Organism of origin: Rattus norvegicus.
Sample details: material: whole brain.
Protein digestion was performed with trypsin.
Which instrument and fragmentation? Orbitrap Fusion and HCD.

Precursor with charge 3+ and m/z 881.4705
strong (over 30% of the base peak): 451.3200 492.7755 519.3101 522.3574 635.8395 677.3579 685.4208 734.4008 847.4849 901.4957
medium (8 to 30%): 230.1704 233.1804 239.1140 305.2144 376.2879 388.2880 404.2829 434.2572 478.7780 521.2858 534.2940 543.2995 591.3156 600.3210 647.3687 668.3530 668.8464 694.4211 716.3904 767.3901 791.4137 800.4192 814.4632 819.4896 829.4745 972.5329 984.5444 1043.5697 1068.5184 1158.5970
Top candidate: (tmtpro)-VDQSLHTNATLDAASEYAK(tmtpro)
Confidence: 99%
Also possible: none found
Formula: C102[13C]14H186N26[15N]4O39; Calculated monoisotopic mass: 2641.3845 Da; Error: +2.0 ppm; Cleavages seen: 17 of 18; Protein: Neurolysin, mitochondrial (Nln, P42676); Residues: 584-602; Organism: Rattus norvegicus; Measured neutral mass: 2641.390 Da
Fragment matches:
int HT: 239.1140
tag ion: 305.2144
a1: 376.2879
b1: 404.2829
y1: 451.3200
b6^2+: 492.7755
b2: 519.3101
y2: 522.3574
b7-18^2+: 534.2940
b7^2+: 543.2995
b8-18^2+: 591.3156
b8^2+: 600.3210
b9^2+: 635.8395
b3: 647.3687
b10-18^2+: 677.3579
y3: 685.4208
b4-18: 716.3904
b4: 734.4008
b12-18^2+: 791.4137
b12^2+: 800.4192
y4: 814.4632
a5: 819.4896
b5-18: 829.4745
b5: 847.4849
y5: 901.4957
y6: 972.5329
b6: 984.5444
y7: 1043.5697
y8: 1158.5970